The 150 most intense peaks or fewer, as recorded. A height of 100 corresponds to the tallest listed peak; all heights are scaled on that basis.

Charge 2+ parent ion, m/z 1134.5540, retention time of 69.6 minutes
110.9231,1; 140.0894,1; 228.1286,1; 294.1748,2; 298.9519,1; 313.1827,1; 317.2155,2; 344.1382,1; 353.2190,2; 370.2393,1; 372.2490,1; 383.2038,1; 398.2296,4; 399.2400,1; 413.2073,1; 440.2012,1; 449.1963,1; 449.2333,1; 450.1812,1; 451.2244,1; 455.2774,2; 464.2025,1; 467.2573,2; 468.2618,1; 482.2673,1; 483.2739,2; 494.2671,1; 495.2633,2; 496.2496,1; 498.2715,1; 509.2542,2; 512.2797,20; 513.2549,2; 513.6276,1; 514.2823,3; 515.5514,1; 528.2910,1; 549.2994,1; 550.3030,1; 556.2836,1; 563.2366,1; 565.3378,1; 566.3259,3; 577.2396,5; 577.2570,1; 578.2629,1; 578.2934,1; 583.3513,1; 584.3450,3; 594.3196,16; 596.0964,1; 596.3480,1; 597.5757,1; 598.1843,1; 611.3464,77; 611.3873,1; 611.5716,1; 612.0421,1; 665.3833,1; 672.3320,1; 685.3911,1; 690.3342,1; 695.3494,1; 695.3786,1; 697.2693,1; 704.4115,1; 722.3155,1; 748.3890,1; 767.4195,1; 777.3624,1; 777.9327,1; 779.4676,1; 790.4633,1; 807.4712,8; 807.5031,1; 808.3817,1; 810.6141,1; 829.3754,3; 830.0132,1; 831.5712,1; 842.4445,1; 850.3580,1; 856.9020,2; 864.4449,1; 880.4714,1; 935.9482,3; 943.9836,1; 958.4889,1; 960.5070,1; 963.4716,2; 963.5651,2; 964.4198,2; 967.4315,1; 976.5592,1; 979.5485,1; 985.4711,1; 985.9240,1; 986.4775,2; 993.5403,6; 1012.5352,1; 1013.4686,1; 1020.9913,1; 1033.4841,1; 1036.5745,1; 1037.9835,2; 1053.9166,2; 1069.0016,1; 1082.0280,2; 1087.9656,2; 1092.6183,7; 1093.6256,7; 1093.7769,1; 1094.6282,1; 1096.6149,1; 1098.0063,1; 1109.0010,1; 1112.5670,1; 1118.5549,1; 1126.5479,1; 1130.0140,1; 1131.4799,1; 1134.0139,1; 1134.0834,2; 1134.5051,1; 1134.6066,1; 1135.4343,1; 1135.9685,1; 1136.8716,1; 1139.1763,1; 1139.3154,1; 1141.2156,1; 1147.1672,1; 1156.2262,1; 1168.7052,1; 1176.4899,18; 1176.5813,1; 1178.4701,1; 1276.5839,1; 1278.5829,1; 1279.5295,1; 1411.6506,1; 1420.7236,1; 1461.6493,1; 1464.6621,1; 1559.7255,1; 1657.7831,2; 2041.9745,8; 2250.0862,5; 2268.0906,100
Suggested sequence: (+57.02)-GIAVNVPVWVPDNC(+57.02)IQC(+57.02)NR [35%]
Precursor neutral mass: 2267.093 Da
What each peak is: prec+ = 2268.0906, b6+ = 611.3464, b5+ = 512.2797, y9+ = 1176.4899, b6-NH3+ = 594.3196, b8+ = 807.4712, b10+ = 1092.6183, b10+ 13C = 1093.6256, b9+ = 993.5403, y4+ = 577.2396, y15++ = 935.9482, y13++ = 829.3754, y7+ = 964.4198, b5-NH3+ = 495.2633, y13+ = 1657.7831, b10+ 13C2 = 1094.6282, y11+ = 1461.6493, y18-NH3++ = 1069.0016, y11-H2O++ = 722.3155, y3+ = 449.1963, y6+ = 850.3580, y16++ = 985.4711, y5+ = 690.3342, b5-H2O+ = 494.2671, a6+ = 583.3513, y17++ = 1020.9913

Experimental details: Proteins were subjected to digestion with trypsin.